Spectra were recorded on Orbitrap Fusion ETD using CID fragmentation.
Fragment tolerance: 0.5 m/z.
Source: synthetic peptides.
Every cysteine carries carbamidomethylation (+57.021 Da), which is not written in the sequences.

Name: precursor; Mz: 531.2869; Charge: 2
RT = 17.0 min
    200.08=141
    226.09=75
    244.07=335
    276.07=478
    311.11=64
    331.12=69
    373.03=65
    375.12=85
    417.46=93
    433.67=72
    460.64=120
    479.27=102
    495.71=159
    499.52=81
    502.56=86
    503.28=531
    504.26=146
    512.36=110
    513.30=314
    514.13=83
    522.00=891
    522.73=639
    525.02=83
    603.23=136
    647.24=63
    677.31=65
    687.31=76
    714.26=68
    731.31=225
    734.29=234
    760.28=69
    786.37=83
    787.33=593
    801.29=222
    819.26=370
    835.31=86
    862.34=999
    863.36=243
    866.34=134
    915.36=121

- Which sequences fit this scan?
    AKMQVEVEK 99%

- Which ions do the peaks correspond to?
  862.34 [y7] | 522.00 [prec-H2O++] | 276.07 [y2] | 863.36 [y7 13C] | 731.31 [y6] | 495.71 [y8++] | 200.08 [b2] | 603.23 [y5] | 915.36 [b8] | 375.12 [y3] | 786.37 [b7] | 687.31 [b6] | 331.12 [b3] | 714.26 [y6-NH3]

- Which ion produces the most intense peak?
  The peak at m/z 862.34 is y7: the last 7 residues (MQVEVEK), charge 1+.

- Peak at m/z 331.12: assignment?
  m/z 331.12: b3, the first 3 residues (AKM), charge 1+.